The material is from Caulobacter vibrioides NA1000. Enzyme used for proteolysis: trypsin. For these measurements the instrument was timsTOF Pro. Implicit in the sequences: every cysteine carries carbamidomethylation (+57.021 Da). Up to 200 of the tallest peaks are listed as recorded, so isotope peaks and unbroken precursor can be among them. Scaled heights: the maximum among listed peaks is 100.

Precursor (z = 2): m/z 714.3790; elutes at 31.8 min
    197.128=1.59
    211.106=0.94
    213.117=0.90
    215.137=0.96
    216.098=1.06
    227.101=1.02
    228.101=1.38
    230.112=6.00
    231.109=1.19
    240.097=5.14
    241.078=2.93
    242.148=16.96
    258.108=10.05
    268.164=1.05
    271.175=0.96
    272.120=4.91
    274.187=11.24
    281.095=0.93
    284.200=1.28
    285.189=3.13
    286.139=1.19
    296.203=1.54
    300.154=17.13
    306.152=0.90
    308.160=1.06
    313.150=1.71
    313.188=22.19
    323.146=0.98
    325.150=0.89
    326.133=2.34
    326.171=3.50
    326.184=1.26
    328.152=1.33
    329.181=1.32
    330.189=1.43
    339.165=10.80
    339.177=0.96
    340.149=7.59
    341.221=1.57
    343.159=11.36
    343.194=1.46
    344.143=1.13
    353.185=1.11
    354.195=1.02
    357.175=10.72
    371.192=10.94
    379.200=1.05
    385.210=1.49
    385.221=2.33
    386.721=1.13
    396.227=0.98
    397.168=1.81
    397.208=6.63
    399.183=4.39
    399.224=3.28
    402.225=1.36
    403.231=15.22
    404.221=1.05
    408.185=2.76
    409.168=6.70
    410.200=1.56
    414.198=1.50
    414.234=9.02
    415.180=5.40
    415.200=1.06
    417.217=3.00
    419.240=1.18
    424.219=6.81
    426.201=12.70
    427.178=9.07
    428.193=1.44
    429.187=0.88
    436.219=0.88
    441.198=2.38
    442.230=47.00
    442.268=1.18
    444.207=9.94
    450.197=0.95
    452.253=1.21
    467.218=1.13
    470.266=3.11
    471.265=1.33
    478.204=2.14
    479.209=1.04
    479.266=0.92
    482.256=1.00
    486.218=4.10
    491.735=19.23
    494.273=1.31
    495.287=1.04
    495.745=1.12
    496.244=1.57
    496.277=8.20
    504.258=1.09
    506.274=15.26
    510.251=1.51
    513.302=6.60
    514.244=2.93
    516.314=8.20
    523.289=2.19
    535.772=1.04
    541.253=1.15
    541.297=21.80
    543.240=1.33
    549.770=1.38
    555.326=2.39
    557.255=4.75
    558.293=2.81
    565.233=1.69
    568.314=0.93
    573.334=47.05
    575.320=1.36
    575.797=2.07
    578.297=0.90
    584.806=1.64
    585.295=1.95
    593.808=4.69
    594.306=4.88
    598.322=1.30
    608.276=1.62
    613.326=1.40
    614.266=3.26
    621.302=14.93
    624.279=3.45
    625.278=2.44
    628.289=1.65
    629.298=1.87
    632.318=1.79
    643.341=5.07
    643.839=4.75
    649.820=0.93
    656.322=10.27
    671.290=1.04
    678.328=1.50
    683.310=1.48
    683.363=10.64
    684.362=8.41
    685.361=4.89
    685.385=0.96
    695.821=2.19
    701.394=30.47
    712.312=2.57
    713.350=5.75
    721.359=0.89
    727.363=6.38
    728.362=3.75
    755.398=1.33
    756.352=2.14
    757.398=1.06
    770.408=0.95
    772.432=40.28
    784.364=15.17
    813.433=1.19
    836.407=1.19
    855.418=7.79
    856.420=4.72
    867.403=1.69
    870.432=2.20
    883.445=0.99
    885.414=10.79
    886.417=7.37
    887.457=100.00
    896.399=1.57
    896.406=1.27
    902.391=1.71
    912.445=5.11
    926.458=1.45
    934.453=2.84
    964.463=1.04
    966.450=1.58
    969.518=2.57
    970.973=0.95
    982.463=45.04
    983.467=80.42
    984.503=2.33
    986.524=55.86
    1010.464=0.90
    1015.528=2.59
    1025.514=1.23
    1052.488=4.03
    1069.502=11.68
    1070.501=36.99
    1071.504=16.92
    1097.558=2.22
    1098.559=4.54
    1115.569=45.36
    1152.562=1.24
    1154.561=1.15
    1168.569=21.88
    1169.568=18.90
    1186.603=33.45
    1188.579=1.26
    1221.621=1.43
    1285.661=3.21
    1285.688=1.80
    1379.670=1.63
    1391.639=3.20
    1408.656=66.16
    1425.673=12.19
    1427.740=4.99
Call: AAVAEVDAQGLEVR (almost certain, 99%)
Mods: none | Chemical formula: C60H102N18O22 | Monoisotopic mass: 1426.7416 Da | Cleavages seen: 11 of 13 | From protein: Phosphoserine phosphatase (CCNA_03141, A0A0H3CE17) | Residues: 61-74 | Neutral mass: 1426.743 Da | Residues the ladder does not order: V13-R14
Fragment assignments:
242.148 b3
274.187 y2
286.139 internal-VDA
300.154 internal-VAE
313.188 b4
326.133 internal-EVD-H2O
344.143 internal-EVD
371.192 internal-AVAE
385.221 y3-H2O
386.721 y7^2+
399.224 internal-VAEV
403.231 y3
414.198 internal-VDAQ
414.234 a5
415.180 internal-AEVD
424.219 b5-H2O
442.230 b5
513.302 a6
516.314 y4
523.289 b6-H2O
541.297 b6
549.770 y10-NH3^2+
555.326 y5-H2O
558.293 y10^2+
573.334 y5
584.806 y11-H2O^2+
585.295 y11-NH3^2+
593.808 y11^2+
594.306 y11^2+ iso1
643.341 y12^2+
643.839 y12^2+ iso1
656.322 b7
701.394 y6
727.363 b8
728.362 b8 iso1
755.398 y7-NH3
772.432 y7
855.418 b9
856.420 b9 iso1
870.432 y8-NH3
887.457 y8
912.445 b10
986.524 y9
1025.514 b11
1097.558 y10-H2O
1115.569 y10
1154.561 b12
1186.603 y11
1285.688 y12
1427.740 parent
Probable second peptide in the scan: QEVSPTYDSLMR/2 at m/z 713.34, with b2 258.108, b3 357.175, y3 419.240, b4 444.207, y4 506.274, y5 621.302, y6 784.364, y7 885.414, y8 982.463, y9 1069.502, y10 1168.569